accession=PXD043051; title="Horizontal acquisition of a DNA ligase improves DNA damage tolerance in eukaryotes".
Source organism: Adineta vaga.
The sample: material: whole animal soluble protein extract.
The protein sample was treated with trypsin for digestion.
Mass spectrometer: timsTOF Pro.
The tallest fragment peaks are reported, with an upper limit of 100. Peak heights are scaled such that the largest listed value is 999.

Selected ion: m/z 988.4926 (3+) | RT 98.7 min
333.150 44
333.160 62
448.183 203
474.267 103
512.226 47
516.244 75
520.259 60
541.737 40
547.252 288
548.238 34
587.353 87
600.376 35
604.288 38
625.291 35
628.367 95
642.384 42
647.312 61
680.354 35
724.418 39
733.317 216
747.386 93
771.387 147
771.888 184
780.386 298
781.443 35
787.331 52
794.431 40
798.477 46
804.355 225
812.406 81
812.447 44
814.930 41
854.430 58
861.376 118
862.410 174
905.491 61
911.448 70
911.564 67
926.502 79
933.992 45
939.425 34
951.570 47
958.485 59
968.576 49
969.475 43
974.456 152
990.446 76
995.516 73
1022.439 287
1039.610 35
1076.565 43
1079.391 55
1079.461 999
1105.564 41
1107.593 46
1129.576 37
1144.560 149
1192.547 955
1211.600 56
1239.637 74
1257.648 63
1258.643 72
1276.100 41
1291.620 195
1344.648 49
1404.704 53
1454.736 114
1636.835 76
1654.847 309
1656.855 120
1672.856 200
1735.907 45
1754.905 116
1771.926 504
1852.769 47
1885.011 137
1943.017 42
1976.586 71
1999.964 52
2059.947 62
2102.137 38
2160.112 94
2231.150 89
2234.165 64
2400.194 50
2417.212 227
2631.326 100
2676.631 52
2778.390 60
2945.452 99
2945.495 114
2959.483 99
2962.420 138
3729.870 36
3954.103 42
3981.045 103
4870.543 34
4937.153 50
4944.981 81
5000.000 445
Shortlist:
1) NAFDVGEAGLGLLTNSLVLGC(cam)DC(cam)LGEIR - tentative, 50%
2) NAFDVGEAGIGLLTNSLVLGC(cam)DC(cam)LGEIR - tentative, 50%
I/L variants: identical fragment masses.
Precursor neutral mass: 2962.456 Da
Peak identities, assuming the first:
1079.461	y9
1192.547	y10
1771.926	b18
1654.847	b17-H2O
547.252	b5
1022.439	y8
2417.212	y23
804.355	b8
733.317	b7
448.183	b4
1672.856	b17
1291.620	y11
862.410	y7
974.456	b10
1144.560	b12
1885.011	b19
861.376	b9
1754.905	b18-NH3
1454.736	b15-H2O
474.267	y4
2631.326	y25
2160.112	y20
747.386	y6
2231.150	y21
587.353	y5
1239.637	b13-H2O
995.516	y18^2+
1258.643	y24^2+
1257.648	b13
333.160	b3
2778.390	y26
958.485	y17-NH3^2+
1404.704	y12
787.331	b8-NH3
2400.194	y23-NH3